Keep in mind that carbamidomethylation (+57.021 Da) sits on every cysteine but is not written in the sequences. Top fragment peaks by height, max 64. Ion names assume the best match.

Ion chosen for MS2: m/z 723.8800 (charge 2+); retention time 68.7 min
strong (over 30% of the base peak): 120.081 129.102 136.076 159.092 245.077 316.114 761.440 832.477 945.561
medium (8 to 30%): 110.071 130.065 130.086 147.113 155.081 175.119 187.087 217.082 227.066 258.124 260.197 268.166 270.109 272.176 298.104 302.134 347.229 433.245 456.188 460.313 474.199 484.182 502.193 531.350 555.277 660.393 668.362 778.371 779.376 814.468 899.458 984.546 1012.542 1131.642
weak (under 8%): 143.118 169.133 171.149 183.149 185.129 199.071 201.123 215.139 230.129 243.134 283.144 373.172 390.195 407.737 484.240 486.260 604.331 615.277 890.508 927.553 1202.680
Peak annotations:
m/z 147.113: y1
m/z 260.197: y2
m/z 347.229: y3
m/z 460.313: y4
m/z 531.350: y5
m/z 660.393: y6
m/z 761.440: y7
m/z 832.477: y8
m/z 945.561: y9
m/z 1131.642: y10
m/z 1202.680: y11
m/z 245.077: b2
m/z 316.114: b3
m/z 502.193: b4
m/z 615.277: b5
m/z 129.102: y1-H2O
m/z 130.086: y1-NH3
m/z 814.468: y8-H2O
m/z 407.737: y8-H2O(2+)
m/z 927.553: y9-H2O
m/z 227.066: b2-H2O
m/z 298.104: b3-H2O
m/z 484.182: b4-H2O
m/z 217.082: a2
m/z 474.199: a4
m/z 185.129: internal-LA
m/z 201.123: internal-LS
m/z 230.129: internal-AW-CO
m/z 258.124: internal-AW
m/z 302.134: internal-ATE
m/z 373.172: internal-ATEA
m/z 159.092: immonium W
First choice: EDAWLATEALSLK
Estimated probability: 99%
Modifications: none
Elemental formula: C65H103N15O22
Calculated mass: 1445.7402 Da
Precursor error: +3.6 ppm
Explained intensity: 64%
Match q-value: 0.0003
Residues whose order the peaks leave open: E1-D2

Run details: The enzyme used for digestion was trypsin. The measurements used Orbitrap Exploris 480 as the mass spectrometer and HCD for fragmentation.